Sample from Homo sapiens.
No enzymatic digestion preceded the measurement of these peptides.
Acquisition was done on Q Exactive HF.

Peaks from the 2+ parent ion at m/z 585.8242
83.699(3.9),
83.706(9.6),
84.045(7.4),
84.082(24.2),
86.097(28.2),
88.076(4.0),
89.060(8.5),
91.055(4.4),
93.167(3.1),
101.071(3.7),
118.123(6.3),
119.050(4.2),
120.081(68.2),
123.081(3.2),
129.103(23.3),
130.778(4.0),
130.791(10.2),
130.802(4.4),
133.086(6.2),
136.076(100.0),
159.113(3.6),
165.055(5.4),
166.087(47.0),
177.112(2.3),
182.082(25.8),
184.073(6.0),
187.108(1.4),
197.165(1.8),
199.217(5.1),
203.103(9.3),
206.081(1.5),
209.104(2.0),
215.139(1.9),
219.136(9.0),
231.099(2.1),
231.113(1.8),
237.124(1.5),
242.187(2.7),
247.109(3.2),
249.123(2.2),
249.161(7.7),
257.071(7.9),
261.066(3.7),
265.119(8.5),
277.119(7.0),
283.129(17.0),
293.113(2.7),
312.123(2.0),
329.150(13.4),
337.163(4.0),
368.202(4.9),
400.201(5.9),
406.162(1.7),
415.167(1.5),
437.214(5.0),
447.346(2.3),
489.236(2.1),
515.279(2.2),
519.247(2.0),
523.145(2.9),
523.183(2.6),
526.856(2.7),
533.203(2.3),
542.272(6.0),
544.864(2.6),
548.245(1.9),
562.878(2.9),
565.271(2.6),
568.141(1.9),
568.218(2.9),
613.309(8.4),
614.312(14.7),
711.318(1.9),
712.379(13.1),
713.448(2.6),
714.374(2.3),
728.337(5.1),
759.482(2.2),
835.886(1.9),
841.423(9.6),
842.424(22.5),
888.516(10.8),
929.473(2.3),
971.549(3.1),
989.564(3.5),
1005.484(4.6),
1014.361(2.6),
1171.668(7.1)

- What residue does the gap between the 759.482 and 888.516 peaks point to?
  Peak-to-peak difference 129.034; matches glutamate (E), residue mass 129.043.

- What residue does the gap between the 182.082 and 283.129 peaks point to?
  The difference is 101.047, which corresponds to threonine (T), residue mass 101.048.

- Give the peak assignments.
  136.076 = immonium Y | 120.081 = immonium F | 86.097 = immonium L/I | 182.082 = y1 | 84.082 = immonium K-NH3 | 283.129 = y2 | 888.516 = b7 | 265.119 = y2-H2O | 84.045 = immonium E-H2O | 989.564 = b8 | 971.549 = b8-H2O | 242.187 = b2 | 929.473 = y7 | 759.482 = b6 | 519.247 = internal LEFE | 406.162 = internal EFE

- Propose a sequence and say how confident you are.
  - KIKLEFETY 95%
Apparently also in the isolation window: LYQHAVEYF (2+, m/z 585.29): 166.087 = y1 | 329.150 = y2 | 542.272 = b4 | 613.309 = b5 | 712.379 = b6 | 841.423 = b7